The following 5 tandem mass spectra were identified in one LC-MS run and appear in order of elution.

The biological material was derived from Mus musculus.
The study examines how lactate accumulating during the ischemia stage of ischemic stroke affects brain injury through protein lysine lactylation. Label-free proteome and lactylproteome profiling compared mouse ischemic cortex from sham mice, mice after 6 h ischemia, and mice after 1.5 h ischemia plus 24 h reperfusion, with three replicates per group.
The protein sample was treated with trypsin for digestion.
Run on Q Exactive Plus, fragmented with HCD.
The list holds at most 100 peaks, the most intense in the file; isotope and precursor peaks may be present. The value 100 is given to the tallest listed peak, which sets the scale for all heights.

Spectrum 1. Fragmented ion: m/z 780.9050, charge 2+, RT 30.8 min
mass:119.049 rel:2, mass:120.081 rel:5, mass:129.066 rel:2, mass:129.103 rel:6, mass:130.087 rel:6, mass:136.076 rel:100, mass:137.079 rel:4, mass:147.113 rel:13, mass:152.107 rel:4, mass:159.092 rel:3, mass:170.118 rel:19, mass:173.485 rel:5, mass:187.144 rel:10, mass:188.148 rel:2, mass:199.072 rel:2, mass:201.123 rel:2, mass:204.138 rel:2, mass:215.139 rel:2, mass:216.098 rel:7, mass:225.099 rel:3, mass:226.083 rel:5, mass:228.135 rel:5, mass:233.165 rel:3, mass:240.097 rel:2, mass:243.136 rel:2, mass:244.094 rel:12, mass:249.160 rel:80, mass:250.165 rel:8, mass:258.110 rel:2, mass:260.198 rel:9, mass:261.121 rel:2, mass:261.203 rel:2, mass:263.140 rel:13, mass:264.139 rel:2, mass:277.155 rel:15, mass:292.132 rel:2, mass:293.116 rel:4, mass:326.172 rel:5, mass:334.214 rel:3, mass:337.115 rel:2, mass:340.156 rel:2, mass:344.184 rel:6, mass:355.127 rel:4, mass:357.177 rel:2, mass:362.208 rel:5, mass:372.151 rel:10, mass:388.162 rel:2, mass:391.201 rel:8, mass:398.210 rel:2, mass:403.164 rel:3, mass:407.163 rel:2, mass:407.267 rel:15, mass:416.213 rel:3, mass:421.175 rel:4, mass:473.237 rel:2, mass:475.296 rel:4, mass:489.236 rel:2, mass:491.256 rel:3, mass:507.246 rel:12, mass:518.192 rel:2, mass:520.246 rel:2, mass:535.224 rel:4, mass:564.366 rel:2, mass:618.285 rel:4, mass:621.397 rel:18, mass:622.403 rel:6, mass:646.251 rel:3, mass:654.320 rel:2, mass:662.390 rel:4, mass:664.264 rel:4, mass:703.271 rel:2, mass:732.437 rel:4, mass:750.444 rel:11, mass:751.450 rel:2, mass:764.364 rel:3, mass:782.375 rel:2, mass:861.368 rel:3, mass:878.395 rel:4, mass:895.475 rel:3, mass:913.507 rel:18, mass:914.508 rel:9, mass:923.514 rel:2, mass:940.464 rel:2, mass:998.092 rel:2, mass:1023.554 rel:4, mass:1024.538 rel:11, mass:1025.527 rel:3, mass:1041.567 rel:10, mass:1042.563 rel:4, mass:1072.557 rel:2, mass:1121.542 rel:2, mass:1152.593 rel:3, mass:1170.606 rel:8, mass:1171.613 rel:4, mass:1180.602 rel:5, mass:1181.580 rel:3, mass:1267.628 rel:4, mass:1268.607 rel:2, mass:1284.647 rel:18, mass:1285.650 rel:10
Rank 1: YINEQYEK(+86.04)FLK
Estimated confidence: highly likely, 90%
Backbone bonds with an ion: 9 of 10
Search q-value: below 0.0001
Order not fixed by the main ion series: Y1-I2
Ion assignments: 147.113 y1, 260.198 y2, 407.267 y3, 621.397 y4, 750.444 y5, 913.507 y6, 1041.567 y7, 1170.606 y8, 1284.647 y9, 277.155 b2, 391.201 b3, 520.246 b4, 129.103 y1-H2O, 130.087 y1-NH3, 732.437 y5-H2O, 1023.554 y7-H2O, 1024.538 y7-NH3, 1152.593 y8-H2O, 1267.628 y9-NH3, 249.160 a2, 216.098 int(NE-CO), 226.083 int(NE-H2O), 228.135 int(IN), 240.097 int(EQ-H2O), 244.094 int(NE), 258.110 int(EQ), 292.132 int(QY), 293.116 int(YE), 326.172 int(EK(+86.04)-H2O), 334.214 int(K(+86.04)F-CO), 344.184 int(EK(+86.04)), 357.177 int(INE), 362.208 int(K(+86.04)F), 372.151 int(NEQ), 403.164 int(EQY-H2O), 421.175 int(EQY), 475.296 int(K(+86.04)FL), 489.236 int(YEK(+86.04)-H2O), 507.246 int(YEK(+86.04)), 654.320 int(YEK(+86.04)F), 120.081 immonium F, 136.076 immonium Y, 137.079 immonium Y iso1, 250.165 a2 iso1, 261.203 y2 iso1, 622.403 y4 iso1, 751.450 y5 iso1, 914.508 y6 iso1, 1042.563 y7 iso1, 1171.613 y8 iso1, 1285.650 y9 iso1

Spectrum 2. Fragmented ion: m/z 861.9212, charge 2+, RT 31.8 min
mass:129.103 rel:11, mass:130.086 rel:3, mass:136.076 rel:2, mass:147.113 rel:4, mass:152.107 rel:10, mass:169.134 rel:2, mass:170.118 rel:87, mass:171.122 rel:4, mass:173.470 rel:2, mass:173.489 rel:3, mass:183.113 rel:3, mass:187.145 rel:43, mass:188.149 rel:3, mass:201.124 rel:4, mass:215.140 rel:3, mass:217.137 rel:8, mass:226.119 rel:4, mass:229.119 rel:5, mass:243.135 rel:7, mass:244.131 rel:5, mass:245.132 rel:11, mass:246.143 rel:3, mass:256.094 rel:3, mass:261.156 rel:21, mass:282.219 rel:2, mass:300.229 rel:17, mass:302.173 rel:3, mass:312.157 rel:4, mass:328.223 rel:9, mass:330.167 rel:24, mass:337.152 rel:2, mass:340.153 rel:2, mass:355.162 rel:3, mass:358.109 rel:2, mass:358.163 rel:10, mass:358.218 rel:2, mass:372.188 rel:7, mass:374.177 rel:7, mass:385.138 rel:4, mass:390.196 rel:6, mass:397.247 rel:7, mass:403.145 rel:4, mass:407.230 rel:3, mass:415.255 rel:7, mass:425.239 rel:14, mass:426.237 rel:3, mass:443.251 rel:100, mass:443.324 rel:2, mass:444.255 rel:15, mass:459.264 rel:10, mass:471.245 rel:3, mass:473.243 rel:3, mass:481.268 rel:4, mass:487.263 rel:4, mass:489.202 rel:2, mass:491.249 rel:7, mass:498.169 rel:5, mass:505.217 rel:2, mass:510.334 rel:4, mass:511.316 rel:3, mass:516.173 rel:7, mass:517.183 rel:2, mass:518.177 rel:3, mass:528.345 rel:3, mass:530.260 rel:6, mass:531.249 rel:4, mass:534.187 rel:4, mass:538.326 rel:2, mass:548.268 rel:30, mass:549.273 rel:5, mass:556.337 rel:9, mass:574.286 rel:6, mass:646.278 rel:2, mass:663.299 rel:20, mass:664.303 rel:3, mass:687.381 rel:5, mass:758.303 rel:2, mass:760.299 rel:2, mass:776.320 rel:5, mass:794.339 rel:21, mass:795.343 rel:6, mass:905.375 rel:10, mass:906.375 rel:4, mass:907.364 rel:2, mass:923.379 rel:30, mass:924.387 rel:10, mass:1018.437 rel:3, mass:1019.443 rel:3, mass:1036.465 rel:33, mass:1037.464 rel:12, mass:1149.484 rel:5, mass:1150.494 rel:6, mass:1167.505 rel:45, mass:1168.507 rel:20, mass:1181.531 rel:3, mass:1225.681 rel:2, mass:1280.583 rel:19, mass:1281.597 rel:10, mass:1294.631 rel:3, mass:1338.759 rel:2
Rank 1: IDK(+86.04)LMIEMDGTENK
Estimated confidence: highly likely, 90%
Backbone bonds with an ion: 12 of 13
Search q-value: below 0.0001
Order not fixed by the main ion series: I1-D2
Ion assignments: 147.113 y1, 261.156 y2, 390.196 y3, 491.249 y4, 548.268 y5, 663.299 y6, 794.339 y7, 923.379 y8, 1036.465 y9, 1167.505 y10, 1280.583 y11, 229.119 b2, 443.251 b3, 556.337 b4, 687.381 b5, 129.103 y1-H2O, 130.086 y1-NH3, 244.131 y2-NH3, 372.188 y3-H2O, 473.243 y4-H2O, 530.260 y5-H2O, 531.249 y5-NH3, 646.278 y6-NH3, 776.320 y7-H2O, 905.375 y8-H2O, 1018.437 y9-H2O, 1149.484 y10-H2O, 1150.494 y10-NH3, 425.239 b3-H2O, 538.326 b4-H2O, 201.124 a2, 415.255 a3, 528.345 a4, 215.140 int(IE-CO), 217.137 int(LM-CO), 243.135 int(IE), 245.132 int(LM), 300.229 int(K(+86.04)L-CO), 302.173 int(DK(+86.04)-CO), 328.223 int(K(+86.04)L), 330.167 int(DK(+86.04)), 358.218 int(LMI), 374.177 int(MIE), 403.145 int(DGTE), 459.264 int(K(+86.04)LM), 487.263 int(LMIE), 489.202 int(IEMD), 505.217 int(MIEM), 444.255 b3 iso1, 549.273 y5 iso1, 664.303 y6 iso1, 795.343 y7 iso1, 906.375 y8-H2O iso1, 924.387 y8 iso1, 1019.443 y9-H2O iso1, 1037.464 y9 iso1, 1168.507 y10 iso1

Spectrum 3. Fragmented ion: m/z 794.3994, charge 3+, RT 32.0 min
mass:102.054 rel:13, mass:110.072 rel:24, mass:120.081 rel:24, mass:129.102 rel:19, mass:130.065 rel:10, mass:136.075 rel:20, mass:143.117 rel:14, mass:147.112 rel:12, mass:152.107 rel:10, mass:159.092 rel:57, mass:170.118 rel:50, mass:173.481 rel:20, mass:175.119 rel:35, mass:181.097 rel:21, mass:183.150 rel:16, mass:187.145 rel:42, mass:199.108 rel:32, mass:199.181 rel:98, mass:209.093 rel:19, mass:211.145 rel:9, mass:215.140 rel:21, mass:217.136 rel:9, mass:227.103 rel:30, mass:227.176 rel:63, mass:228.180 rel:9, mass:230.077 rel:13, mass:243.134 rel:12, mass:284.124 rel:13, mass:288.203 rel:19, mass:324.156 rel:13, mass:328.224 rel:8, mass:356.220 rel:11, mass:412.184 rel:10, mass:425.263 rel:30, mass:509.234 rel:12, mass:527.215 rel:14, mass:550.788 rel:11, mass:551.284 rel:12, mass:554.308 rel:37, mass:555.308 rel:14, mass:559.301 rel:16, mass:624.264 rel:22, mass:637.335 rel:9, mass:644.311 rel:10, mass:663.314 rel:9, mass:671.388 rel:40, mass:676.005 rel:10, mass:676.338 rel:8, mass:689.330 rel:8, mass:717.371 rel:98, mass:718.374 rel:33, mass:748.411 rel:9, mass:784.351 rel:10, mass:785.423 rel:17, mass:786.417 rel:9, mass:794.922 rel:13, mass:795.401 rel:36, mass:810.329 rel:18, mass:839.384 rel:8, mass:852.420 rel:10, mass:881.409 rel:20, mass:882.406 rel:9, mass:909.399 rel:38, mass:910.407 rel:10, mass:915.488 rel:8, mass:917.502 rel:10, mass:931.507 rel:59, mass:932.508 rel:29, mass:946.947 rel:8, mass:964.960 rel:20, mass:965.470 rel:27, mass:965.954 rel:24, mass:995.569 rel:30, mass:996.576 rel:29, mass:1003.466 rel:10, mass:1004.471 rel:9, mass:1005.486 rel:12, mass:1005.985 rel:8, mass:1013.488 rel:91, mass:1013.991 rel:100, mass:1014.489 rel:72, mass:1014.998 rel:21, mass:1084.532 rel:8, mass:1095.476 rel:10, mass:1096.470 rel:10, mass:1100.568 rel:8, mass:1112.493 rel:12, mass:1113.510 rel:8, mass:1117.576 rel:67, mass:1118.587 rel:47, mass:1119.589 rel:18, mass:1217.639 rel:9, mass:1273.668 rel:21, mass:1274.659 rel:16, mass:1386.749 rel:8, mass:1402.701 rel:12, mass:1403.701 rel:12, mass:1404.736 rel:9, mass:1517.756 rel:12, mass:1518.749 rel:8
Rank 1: ILEPPEGQDEGVWK(+86.04)YEHLR
Estimated confidence: highly likely, 90%
Backbone bonds with an ion: 13 of 18
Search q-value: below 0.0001
Order not fixed by the main ion series: P5-Q8, G11-V12
Ion assignments: 175.119 y1, 288.203 y2, 425.263 y3, 554.308 y4, 717.371 y5, 931.507 y6, 1117.576 y7, 559.301 y7++, 1273.668 y9, 637.335 y9++, 1402.701 y10, 1517.756 y11, 964.960 y15++, 1013.488 y16++, 227.176 b2, 356.220 b3, 1100.568 y7-NH3, 550.788 y7-NH3++, 199.181 a2, 328.224 a3, 199.108 int(EP-CO), 209.093 int(EP-H2O), 215.140 int(LE-CO), 227.103 int(EP), 243.134 int(LE), 284.124 int(PEG), 324.156 int(EPP), 412.184 int(PEGQ), 509.234 int(PPEGQ), 624.264 int(PPEGQD), 102.054 immonium E, 110.072 immonium H, 136.075 immonium Y, 159.092 immonium W, 228.180 b2 iso1, 551.284 y7-NH3++ iso1, 555.308 y4 iso1, 718.374 y5 iso1, 932.508 y6 iso1, 965.470 y15++ iso1, 1013.991 y16++ iso1, 1014.489 y16++ iso2, 1014.998 y16++ iso3, 1118.587 y7 iso1, 1119.589 y7 iso2, 1403.701 y10 iso1, 1518.749 y11 iso1

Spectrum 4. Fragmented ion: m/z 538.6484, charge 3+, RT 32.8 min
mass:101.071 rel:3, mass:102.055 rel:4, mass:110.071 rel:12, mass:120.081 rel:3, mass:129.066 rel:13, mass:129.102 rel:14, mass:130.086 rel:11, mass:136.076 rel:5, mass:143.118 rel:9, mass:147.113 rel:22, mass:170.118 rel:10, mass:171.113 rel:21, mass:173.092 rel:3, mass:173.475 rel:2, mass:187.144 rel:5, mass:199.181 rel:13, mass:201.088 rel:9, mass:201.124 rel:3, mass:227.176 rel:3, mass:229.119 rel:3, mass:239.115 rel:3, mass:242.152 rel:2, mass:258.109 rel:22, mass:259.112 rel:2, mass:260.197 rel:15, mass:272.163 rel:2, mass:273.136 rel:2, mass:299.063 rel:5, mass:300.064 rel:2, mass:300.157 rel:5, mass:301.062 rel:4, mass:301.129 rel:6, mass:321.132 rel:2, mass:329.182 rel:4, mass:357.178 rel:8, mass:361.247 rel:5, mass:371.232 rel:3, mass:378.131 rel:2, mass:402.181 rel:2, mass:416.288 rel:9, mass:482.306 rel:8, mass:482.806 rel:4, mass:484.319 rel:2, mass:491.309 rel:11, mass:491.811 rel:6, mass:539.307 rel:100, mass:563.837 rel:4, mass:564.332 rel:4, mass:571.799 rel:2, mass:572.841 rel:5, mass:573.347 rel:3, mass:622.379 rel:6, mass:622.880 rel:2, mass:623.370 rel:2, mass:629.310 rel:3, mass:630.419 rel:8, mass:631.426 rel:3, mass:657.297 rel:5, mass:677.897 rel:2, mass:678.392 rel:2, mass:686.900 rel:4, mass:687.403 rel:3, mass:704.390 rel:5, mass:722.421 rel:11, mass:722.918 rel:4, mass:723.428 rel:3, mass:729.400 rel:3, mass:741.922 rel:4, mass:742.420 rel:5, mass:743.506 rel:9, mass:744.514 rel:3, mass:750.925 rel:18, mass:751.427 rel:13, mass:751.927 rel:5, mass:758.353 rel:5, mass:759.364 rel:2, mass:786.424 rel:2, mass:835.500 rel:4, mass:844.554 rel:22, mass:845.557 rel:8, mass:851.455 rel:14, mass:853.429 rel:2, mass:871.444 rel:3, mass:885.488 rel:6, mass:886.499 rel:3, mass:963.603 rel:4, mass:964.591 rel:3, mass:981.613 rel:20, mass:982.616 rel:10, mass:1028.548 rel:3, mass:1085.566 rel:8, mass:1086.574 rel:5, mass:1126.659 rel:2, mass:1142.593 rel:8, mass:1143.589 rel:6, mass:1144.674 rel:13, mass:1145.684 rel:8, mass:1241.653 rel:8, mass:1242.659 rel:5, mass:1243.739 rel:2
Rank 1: LGAEVYHTLK(+86.04)GVIK
Estimated confidence: highly likely, 90%
Backbone bonds with an ion: 12 of 13
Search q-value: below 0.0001
Order not fixed by the main ion series: G11-V12
Ion assignments: 147.113 y1, 260.197 y2, 416.288 y4, 630.419 y5, 743.506 y6, 844.554 y7, 981.613 y8, 491.309 y8++, 1144.674 y9, 572.841 y9++, 1243.739 y10, 622.379 y10++, 686.900 y11++, 722.421 y12++, 750.925 y13++, 171.113 b2, 242.152 b3, 871.444 b8, 129.102 y1-H2O, 130.086 y1-NH3, 963.603 y8-H2O, 964.591 y8-NH3, 482.306 y8-H2O++, 1126.659 y9-H2O, 563.837 y9-H2O++, 677.897 y11-H2O++, 741.922 y13-H2O++, 742.420 y13-NH3++, 853.429 b8-H2O, 143.118 a2, 101.071 int(GA-CO), 129.066 int(GA), 173.092 int(AE-CO), 201.088 int(AE), 201.124 int(EV-CO), 229.119 int(EV), 239.115 int(HT), 258.109 int(GAE), 272.163 int(K(+86.04)G), 273.136 int(YH-CO), 300.157 int(AEV), 301.129 int(YH), 357.178 int(GAEV), 371.232 int(K(+86.04)GV), 402.181 int(YHT), 484.319 int(LK(+86.04)GV), 102.055 immonium E, 110.071 immonium H, 136.076 immonium Y, 259.112 int(GAE) iso1, 482.806 y8-H2O++ iso1, 491.811 y8++ iso1, 573.347 y9++ iso1, 622.880 y10++ iso1, 631.426 y5 iso1, 687.403 y11++ iso1, 722.918 y12++ iso1, 744.514 y6 iso1, 751.427 y13++ iso1, 751.927 y13++ iso2, 845.557 y7 iso1, 982.616 y8 iso1, 1145.684 y9 iso1

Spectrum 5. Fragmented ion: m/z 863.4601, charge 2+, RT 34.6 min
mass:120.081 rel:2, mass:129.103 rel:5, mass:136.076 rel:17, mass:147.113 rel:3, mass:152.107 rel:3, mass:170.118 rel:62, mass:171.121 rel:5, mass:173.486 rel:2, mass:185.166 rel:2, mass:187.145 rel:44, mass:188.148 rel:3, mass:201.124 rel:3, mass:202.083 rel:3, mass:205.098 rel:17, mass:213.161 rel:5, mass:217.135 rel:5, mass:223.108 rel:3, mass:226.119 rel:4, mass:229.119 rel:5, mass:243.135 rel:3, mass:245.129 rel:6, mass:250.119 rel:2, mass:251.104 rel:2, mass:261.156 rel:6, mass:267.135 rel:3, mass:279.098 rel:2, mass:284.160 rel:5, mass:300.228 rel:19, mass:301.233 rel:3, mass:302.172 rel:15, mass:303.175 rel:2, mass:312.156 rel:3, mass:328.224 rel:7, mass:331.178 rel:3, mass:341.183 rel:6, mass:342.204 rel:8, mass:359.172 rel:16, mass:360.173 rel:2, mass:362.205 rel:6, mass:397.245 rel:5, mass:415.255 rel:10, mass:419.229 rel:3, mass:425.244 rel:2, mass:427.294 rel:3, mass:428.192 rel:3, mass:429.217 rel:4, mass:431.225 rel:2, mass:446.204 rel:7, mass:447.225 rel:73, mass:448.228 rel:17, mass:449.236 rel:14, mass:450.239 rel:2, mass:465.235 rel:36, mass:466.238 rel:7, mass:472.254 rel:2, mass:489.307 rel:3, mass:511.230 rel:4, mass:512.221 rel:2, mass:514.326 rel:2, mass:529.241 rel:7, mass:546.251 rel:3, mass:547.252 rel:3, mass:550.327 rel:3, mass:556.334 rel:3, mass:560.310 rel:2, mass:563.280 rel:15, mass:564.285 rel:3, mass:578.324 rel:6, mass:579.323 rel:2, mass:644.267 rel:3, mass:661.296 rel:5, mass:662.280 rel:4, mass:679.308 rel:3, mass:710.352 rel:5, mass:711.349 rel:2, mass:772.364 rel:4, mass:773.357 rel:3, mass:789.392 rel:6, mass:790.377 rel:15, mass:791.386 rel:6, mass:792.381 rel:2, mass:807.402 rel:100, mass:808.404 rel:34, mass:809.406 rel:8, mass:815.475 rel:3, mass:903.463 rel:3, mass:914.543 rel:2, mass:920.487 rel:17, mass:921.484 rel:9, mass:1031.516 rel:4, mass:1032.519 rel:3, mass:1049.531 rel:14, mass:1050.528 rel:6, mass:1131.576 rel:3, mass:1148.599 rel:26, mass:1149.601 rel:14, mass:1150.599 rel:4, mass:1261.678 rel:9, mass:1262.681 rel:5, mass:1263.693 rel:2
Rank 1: YSK(+86.04)IVEIPFNSTNK
Estimated confidence: highly likely, 90%
Backbone bonds with an ion: 11 of 13
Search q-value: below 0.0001
Order not fixed by the main ion series: Y1-S2, N10-S11
Ion assignments: 147.113 y1, 261.156 y2, 362.205 y3, 563.280 y5, 710.352 y6, 807.402 y7, 920.487 y8, 1049.531 y9, 1148.599 y10, 1261.678 y11, 251.104 b2, 465.235 b3, 578.324 b4, 129.103 y1-H2O, 431.225 y4-H2O, 546.251 y5-NH3, 790.377 y7-NH3, 903.463 y8-NH3, 1031.516 y9-H2O, 1131.576 y10-NH3, 447.225 b3-H2O, 560.310 b4-H2O, 223.108 a2, 550.327 a4, 185.166 int(IV-CO), 201.124 int(VE-CO), 202.083 int(NS), 213.161 int(IV), 217.135 int(PF-CO), 229.119 int(VE), 243.135 int(EI), 245.129 int(PF), 284.160 int(SK(+86.04)-H2O), 300.228 int(K(+86.04)I-CO), 302.172 int(SK(+86.04)), 328.224 int(K(+86.04)I), 342.204 int(IVE), 359.172 int(PFN), 397.245 int(SK(+86.04)I-H2O), 415.255 int(SK(+86.04)I), 427.294 int(K(+86.04)IV), 446.204 int(PFNS), 472.254 int(IPFN), 514.326 int(SK(+86.04)IV), 547.252 int(PFNST), 556.334 int(K(+86.04)IVE), 661.296 int(PFNSTN), 120.081 immonium F, 136.076 immonium Y, 301.233 int(K(+86.04)I-CO) iso1, 303.175 int(SK(+86.04)) iso1, 360.173 int(PFN) iso1, 448.228 b3-H2O iso1, 466.238 b3 iso1, 564.285 y5 iso1, 579.323 b4 iso1, 711.349 y6 iso1, 791.386 y7-NH3 iso1, 808.404 y7 iso1, 809.406 y7 iso2, 921.484 y8 iso1, 1032.519 y9-H2O iso1, 1050.528 y9 iso1, 1149.601 y10 iso1, 1150.599 y10 iso2, 1262.681 y11 iso1, 1263.693 y11 iso2